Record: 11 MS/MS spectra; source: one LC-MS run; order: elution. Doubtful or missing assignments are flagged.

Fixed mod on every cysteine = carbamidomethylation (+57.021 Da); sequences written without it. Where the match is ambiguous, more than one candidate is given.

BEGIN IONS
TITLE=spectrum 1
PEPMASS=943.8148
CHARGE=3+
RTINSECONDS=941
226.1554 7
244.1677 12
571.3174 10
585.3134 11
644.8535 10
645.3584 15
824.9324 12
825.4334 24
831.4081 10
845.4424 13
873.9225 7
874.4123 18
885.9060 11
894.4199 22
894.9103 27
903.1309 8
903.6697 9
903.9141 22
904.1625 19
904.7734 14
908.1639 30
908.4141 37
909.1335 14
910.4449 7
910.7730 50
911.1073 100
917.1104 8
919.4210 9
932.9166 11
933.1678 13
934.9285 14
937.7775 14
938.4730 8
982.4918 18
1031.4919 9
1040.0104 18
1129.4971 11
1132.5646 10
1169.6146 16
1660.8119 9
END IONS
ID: not identified

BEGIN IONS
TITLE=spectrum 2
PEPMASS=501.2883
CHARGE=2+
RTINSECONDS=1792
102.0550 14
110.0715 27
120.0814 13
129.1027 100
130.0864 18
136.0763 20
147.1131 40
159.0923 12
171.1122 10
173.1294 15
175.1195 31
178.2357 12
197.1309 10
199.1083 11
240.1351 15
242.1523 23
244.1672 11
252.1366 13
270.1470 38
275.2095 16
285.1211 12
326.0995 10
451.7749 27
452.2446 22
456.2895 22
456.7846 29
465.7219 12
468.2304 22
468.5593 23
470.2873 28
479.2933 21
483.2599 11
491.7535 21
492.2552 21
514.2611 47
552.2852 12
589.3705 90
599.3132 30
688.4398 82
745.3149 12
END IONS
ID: SEPVSVQKK
Reliability: moderate
Peak labels:
129.10 y1-H2O
589.37 y5
688.44 y6
147.11 y1
599.31 b6
130.09 y1-NH3
275.21 y2
102.06 immonium E

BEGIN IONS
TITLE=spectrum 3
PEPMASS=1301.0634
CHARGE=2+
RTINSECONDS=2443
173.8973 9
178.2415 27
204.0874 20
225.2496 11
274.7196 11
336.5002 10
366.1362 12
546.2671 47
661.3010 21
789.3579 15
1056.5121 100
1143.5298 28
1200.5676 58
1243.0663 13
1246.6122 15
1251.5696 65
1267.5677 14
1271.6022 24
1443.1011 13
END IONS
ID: unassigned

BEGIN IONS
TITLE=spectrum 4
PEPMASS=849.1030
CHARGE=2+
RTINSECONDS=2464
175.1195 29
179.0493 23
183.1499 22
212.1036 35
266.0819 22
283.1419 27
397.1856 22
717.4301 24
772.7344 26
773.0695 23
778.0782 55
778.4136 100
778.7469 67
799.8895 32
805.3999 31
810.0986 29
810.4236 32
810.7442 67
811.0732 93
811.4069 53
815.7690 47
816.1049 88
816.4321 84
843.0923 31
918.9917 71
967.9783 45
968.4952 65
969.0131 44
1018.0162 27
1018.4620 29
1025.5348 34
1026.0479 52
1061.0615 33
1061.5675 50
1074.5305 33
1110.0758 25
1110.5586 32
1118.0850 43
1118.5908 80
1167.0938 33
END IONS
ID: no reliable match

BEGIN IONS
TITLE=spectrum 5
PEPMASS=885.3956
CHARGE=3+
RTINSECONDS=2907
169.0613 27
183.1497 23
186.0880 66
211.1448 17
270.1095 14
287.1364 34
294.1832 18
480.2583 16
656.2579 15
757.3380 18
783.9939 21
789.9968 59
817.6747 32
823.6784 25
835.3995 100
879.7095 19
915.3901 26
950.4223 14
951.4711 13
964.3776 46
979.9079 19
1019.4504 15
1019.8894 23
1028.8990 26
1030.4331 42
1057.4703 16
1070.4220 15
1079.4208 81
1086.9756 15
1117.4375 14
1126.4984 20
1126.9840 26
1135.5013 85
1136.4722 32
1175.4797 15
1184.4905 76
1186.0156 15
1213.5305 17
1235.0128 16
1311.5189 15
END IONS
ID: no confident match

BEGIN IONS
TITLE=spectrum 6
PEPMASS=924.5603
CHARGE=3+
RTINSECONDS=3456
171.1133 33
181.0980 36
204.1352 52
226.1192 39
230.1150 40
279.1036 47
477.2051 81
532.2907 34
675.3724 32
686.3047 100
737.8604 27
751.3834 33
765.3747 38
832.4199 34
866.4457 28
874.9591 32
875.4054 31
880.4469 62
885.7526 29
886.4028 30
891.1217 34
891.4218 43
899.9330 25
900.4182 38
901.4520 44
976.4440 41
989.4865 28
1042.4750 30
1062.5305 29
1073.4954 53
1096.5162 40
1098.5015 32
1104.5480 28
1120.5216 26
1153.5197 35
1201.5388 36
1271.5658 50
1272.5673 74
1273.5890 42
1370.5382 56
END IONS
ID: none found

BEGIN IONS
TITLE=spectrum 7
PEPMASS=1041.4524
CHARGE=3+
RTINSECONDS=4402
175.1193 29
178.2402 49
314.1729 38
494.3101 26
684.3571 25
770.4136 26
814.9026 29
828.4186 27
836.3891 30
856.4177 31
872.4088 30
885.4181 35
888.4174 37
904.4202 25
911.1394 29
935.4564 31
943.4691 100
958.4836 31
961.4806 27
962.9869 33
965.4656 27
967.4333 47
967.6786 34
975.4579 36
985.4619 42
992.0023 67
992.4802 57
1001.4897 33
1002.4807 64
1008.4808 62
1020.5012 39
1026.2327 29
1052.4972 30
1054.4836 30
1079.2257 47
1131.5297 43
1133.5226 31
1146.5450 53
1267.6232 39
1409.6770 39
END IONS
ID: no confident match

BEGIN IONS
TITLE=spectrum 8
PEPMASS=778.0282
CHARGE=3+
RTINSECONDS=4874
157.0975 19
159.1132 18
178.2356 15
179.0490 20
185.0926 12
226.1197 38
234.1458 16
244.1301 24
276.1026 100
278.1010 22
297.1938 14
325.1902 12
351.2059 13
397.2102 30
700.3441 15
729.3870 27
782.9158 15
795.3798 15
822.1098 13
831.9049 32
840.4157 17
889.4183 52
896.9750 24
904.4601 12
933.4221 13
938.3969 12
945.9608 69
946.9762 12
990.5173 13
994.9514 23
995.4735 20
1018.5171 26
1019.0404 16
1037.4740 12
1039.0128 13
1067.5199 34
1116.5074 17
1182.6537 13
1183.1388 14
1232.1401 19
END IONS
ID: unidentified

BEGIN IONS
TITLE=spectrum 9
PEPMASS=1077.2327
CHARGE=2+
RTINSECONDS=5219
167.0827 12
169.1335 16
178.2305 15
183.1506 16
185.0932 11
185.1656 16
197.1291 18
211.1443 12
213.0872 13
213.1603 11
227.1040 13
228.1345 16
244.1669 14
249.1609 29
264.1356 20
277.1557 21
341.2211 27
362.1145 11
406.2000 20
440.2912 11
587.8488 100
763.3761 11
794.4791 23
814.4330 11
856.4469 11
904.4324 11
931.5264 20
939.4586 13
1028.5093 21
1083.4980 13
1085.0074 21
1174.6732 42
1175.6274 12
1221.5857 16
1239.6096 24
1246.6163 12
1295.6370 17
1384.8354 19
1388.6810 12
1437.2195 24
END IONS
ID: not identified

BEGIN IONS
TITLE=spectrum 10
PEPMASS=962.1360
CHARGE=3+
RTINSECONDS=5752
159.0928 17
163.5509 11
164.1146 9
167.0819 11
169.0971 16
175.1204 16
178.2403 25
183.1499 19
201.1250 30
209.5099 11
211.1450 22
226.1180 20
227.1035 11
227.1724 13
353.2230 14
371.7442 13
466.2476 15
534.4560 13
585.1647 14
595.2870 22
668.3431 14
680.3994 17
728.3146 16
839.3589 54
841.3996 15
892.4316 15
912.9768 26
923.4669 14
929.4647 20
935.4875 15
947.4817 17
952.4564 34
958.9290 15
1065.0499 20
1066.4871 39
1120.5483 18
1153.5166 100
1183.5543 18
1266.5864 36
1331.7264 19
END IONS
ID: DLPLAAVDLS(+79.97)TGGSQLLSNLDEEYQR
Reliability: weak
Alternative assignments: DLPLAAVDLSTGGS(+79.97)QLLSNLDEEYQR - very weak; DLPLAAVDLST(+79.97)GGSQLLSNLDEEYQR - very weak
Positional isomers that this scan does not fully resolve.
Peak labels under the best match:
1153.52 y9
839.36 y6
1066.49 y8
952.46 y7
201.13 a2
211.15 int. LP
595.29 y4
929.46 prec-H3PO4(3+)
183.15 int. LP-CO
680.40 b7
175.12 y1
466.25 y3
353.22 int. PLAA

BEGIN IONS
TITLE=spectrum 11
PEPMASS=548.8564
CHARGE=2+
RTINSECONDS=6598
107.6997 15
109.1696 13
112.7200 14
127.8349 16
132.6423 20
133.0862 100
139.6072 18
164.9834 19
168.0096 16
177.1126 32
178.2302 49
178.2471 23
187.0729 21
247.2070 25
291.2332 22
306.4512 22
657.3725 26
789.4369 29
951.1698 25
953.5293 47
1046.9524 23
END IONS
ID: not identified

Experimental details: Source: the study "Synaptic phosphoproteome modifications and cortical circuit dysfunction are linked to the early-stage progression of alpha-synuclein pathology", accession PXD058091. The sample analysed here came from Mus musculus. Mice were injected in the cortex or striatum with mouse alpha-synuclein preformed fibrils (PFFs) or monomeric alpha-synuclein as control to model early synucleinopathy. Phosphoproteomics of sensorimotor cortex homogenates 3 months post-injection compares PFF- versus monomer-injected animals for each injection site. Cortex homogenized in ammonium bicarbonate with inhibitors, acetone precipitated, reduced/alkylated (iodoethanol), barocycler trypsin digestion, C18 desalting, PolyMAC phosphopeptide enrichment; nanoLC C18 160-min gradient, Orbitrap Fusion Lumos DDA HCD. The sample: strain: C57; material: sensorimotor cortex homogenate; treatment: alpha-synuclein preformed fibrils; time: 3 months post-injection; extract: phosphopeptide enrichment (PolyMAC). Digestion was done with trypsin. Data were collected with HCD fragmentation on Orbitrap Fusion Lumos.